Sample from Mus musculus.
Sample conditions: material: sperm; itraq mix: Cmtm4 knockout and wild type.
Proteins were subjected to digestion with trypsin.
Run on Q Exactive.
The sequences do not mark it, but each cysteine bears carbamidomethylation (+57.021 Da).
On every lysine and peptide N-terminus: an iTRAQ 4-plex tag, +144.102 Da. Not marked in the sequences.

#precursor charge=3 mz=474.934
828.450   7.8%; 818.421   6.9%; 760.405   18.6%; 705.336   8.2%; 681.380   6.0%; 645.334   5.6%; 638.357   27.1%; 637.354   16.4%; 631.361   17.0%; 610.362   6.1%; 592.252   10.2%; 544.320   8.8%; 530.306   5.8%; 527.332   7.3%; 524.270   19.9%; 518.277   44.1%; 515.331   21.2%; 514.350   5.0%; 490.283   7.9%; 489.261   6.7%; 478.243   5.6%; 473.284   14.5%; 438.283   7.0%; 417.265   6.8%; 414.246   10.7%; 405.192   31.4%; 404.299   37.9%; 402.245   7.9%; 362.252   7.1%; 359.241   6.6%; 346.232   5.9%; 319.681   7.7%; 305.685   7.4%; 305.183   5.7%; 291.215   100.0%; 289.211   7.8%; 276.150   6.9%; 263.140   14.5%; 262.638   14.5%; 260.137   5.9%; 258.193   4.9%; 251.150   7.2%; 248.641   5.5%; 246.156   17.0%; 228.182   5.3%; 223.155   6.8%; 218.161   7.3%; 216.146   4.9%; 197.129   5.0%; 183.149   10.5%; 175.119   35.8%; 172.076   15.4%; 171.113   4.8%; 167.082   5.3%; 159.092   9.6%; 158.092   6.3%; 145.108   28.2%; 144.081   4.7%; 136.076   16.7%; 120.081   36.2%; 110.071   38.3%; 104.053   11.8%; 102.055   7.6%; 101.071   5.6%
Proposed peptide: MEILEMQLK
Estimated confidence: 99%
Theoretical neutral mass: 1421.7866 Da; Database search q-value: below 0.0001; From protein: Tropomyosin alpha-4 chain (Tpm4, Q6IRU2); Position in protein: 105-113
Fragment ions:
ion	m/z
imm(Q)	101.071
imm(E)	102.055
imm(M)	104.053
cleaved tag	145.108
b1	276.150
y1	291.215
y2	404.299
b2	405.192
a3	490.283
y3-H2O	514.350
y3-NH3	515.331
b3	518.277
b4	631.361
b5	760.405